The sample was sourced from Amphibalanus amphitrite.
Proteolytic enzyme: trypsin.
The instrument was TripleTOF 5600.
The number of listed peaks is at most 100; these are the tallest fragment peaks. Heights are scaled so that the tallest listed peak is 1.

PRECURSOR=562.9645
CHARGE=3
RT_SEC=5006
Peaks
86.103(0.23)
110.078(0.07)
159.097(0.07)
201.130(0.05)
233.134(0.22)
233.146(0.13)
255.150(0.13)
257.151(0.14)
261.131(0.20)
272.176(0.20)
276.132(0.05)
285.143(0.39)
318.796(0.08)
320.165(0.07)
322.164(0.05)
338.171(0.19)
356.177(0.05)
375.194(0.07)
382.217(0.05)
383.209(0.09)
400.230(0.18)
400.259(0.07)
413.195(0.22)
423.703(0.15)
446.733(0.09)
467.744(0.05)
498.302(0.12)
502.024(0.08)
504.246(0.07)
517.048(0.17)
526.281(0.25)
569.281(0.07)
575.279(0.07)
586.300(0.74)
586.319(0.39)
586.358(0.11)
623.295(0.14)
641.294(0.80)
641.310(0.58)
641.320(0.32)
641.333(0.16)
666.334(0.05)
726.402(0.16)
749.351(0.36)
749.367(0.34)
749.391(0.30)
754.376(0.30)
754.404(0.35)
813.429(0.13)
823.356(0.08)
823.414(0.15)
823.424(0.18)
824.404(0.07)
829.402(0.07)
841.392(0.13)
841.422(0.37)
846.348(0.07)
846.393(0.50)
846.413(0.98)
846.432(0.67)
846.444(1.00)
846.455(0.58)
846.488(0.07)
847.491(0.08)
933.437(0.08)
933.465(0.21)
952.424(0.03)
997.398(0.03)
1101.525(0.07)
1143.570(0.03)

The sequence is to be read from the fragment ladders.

The precursor at m/z 562.9645 with charge 3+ has a neutral mass of 1685.872 Da.

Start at 19.018 (water plus a proton) and follow the y series from the C-terminus:
y2 272.176: +253.158 = a gap, perhaps P + R
y3 400.230: +128.054 = Q
y4 586.300: +186.070 = W
y5 749.367: +163.067 = Y
y6 846.432: +97.065 = P
y7 933.465: +87.033 = S
Between the last y ion and the whole peptide (MH+): 753.41 = an unresolved gap

b ions in order from the N-terminus, measured from a proton (1.007):
b2 285.143: +284.136 = a gap, perhaps F + H
b3 356.177: +71.034 = A
b4 413.195: +57.018 = G
b5 526.281: +113.086 = L/I
b6 641.310: +115.029 = D
b7 754.376: +113.066 = L/I
b8 841.422: +87.046 = S
b10 1101.525: +260.103 = a gap, perhaps E + M, or L/I + M(+15.99), or P + Y

The steps fix (284.136 Da)AGLDLSPYWQ(253.158 Da), where a mass stands for residues that they leave open. Leu and Ile weigh the same, so both are written L.

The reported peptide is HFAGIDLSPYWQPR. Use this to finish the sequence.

284.136 Da is HF, whose residues add up to 284.127.
253.158 Da is PR, whose residues add up to 253.154.
Total: 1685.831 Da calculated, 1685.872 Da from the precursor.

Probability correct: 99%
Peak labels:
y4	586.300
y6	846.432
b6	641.310
b2	285.143
b8	841.422
y5	749.367
b7	754.376
b5	526.281
b4	413.195
y7	933.465
y2	272.176
b3-H2O	338.171
y3	400.230
a7	726.402
b8-H2O	823.414
y6++	423.703
b6-H2O	623.295
y2-NH3	255.150
a8	813.429
y3-NH3	383.209
y4-NH3	569.281
b10	1101.525
y5++	375.194
b8-H2O iso1	824.404
y6-NH3	829.402
y3-H2O	382.217
internal-FAG	276.132
b3	356.177
y11++	666.334
y9-H2O	1143.570